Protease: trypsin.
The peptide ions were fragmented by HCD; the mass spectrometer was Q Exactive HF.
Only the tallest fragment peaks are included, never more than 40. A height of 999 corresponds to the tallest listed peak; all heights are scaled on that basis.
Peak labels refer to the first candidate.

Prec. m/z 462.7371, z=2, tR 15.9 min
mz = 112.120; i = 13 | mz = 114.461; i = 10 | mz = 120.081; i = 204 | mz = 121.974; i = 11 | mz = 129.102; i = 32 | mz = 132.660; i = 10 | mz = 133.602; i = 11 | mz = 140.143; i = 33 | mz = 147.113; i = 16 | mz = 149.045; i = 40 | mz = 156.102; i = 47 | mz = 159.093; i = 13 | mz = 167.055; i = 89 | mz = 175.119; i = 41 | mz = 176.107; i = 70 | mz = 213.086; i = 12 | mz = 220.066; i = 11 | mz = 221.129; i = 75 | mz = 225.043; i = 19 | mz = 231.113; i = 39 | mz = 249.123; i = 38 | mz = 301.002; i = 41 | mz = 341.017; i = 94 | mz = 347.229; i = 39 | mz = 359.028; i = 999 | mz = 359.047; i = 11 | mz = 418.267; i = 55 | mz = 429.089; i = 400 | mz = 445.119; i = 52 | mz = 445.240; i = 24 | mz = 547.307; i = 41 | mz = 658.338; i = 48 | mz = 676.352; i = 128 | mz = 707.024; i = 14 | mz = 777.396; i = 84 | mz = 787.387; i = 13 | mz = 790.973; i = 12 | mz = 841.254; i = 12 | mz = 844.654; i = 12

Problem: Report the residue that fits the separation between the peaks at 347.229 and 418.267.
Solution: The residue matching the gap of 71.038 is alanine (A), residue mass 71.037.

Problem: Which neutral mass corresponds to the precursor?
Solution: 923.460 Da, the result of (m/z minus 1.00728) times 2.

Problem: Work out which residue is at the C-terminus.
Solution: K (lysine).

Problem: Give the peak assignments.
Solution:
y1 +K 147.113
y2 +K(lac) 347.229
y3 +A 418.267
y4 +E 547.307
y5 +E 676.352
y6 +T 777.396
b2 +FT 249.123
y1-H2O 129.102
y5-H2O 658.338
b2-H2O 231.113
a2 221.129
imm. F 120.081

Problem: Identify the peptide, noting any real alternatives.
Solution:
1) FTEEAK(lac)K | 90%

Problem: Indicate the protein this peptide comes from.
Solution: Cytochrome P450 6k1-like (LOC113208089, A0A6J1SJ06, Frankliniella occidentalis), residues 447 to 453 (shared; other genes: 5).

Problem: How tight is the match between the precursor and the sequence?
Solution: With a calculated m/z of 462.7373, the error comes to -0.4 ppm.

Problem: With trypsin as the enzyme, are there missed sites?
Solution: Zero missed sites.